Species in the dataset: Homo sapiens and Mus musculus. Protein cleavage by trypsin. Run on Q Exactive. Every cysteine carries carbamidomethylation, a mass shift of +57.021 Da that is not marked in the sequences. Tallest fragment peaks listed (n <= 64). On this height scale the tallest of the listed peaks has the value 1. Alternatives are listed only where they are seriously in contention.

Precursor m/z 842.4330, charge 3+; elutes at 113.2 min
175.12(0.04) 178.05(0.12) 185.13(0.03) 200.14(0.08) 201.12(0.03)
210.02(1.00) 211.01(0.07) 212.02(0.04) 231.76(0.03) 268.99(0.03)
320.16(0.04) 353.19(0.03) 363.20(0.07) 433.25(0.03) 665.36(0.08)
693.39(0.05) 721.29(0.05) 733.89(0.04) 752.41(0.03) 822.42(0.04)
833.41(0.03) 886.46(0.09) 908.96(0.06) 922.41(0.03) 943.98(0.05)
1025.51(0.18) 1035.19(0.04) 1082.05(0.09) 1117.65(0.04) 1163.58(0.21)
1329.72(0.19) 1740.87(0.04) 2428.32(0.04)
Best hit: AKYIYDSAFHPDTGEKMILIGR (prob. 90%)
Modifications: none | Elemental formula: C115H177N29O33S | Precursor mass error: -0.5 ppm | Protein: Sideroflexin-1 (SFXN1, Q9H9B4) | Position in protein: 71-92 | Neutral mass: 2524.277 Da | Order not fixed by the main ion series: A1-K2, S7-F9, P11-D12, T13-G21
Peak labels: y1 (175.12), b2 (200.14), b3 (363.20), y12++ (665.36), y13++ (733.89), y16++ (886.46), y17++ (943.98), y18++ (1025.51), y19++ (1082.05), y10 (1117.65), y20++ (1163.58), y12 (1329.72)